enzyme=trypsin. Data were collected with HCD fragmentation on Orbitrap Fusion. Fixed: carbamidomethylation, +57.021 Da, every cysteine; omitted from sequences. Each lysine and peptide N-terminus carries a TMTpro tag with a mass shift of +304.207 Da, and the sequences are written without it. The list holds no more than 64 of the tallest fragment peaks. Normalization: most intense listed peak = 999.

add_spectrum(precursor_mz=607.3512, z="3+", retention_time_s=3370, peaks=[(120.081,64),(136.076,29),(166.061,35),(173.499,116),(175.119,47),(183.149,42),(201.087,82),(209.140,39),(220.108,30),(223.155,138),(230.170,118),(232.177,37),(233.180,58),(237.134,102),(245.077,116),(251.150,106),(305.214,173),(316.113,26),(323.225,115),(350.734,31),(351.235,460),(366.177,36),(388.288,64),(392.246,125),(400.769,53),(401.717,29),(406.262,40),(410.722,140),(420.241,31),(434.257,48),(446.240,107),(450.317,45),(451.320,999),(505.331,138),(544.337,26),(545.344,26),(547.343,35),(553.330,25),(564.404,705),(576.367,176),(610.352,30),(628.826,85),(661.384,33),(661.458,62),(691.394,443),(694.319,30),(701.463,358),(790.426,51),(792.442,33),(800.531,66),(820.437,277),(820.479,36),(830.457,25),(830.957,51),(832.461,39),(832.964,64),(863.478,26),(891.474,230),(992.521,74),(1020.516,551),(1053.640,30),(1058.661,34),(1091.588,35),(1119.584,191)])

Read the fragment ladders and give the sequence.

The neutral mass is 1819.032 Da for the 3+ precursor at m/z 607.3512.

Stepping through the y ions from the C-terminus, beginning from water plus a proton (19.018):
y1 451.320: +432.302 = K(+304.21)
y2 564.404: +113.084 = L/I
y3 701.463: +137.059 = H
y4 800.531: +99.068 = V
Step from the final y ion to the whole peptide (MH+): 1019.51 = an unread stretch

From a start of one proton (1.007), the b ions read from the N-terminal end:
b1 392.246: +391.239 = S with the terminal +304.21
b2 505.331: +113.085 = L/I
b3 576.367: +71.036 = A
b4 691.394: +115.027 = D
b5 820.437: +129.043 = E
b6 891.474: +71.037 = A
b7 1020.516: +129.042 = E
b8 1119.584: +99.068 = V
Delta mass, final b ion to full peptide (MH+ minus water): 682.44 = an unread stretch

The sequence assigned to this spectrum is SLADEAEVHLK, and its computed mass is 1819.034 Da. The steps do not tell L from I, so the letters chosen there are not shown by the ladders.

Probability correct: 0.99
Ion assignments: 201.087 is int EA, 209.140 is int VH-CO, 223.155 is int HL-CO, 237.134 is int VH, 245.077 is int DE, 251.150 is int HL, 305.214 is whole tag, 316.113 is int ADE, 351.235 is y3++, 366.177 is int EVH, 392.246 is b1, 400.769 is y4++, 451.320 is y1, 505.331 is b2, 564.404 is y2, 576.367 is b3, 628.826 is b9++, 691.394 is b4, 701.463 is y3, 792.442 is a5, 800.531 is y4, 820.437 is b5, 863.478 is a6, 891.474 is b6, 992.521 is a7, 1020.516 is b7, 1091.588 is a8, 1119.584 is b8